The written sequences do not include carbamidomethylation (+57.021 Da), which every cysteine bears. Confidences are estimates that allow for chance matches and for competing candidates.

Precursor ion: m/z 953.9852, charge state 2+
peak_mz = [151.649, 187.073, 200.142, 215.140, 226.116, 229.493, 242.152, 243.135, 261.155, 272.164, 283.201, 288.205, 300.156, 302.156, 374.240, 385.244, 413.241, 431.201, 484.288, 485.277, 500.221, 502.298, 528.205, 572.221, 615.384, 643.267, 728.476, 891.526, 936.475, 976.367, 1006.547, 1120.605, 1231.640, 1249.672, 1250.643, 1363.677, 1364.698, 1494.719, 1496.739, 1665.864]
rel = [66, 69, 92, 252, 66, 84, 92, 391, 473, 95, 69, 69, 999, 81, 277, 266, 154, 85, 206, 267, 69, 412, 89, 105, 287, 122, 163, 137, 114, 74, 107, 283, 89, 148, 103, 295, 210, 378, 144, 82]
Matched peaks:
ion	m/z
y2+ +NK	261.16
y3+ +I	374.24
y4+ +Q	502.30
y5+ +I	615.38
y6+ +L	728.48
y7+ +Y	891.53
y8+ +D	1006.55
y9+ +N	1120.61
y11+ +NE	1363.68
y12+ +M	1494.72
b2+ +LE	243.14
b3+ +G	300.16
b4+ +I	413.24
y4-H2O+	484.29
y4-NH3+	485.28
y10-H2O+	1231.64
a2+	215.14
a3+	272.16
a4+	385.24
int(EG)	187.07
int(IQ)	242.15
int(GIM)	302.16
Possible peptides:
#1 LEGIMNENDYLIQINK - almost certain
PTMs: none
Calculated monoisotopic mass: 1905.9506 Da
Error: +2.7 ppm
Explained intensity: 76%
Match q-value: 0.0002
Precursor neutral mass: 1905.956 Da
Order taken from the database: L1-E2, N6-E7, N15-K16

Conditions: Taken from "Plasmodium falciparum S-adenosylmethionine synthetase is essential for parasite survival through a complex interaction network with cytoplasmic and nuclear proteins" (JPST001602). Recorded for this sample: organism: Plasmodium falciparum; strain: NF54; extract: streptavidin pull-down of biotinylated proteins; method: nanoLC-MS/MS Orbitrap Exploris 480 DDA positive mode. The proteins were cleaved with trypsin. MS/MS fragmentation: HCD.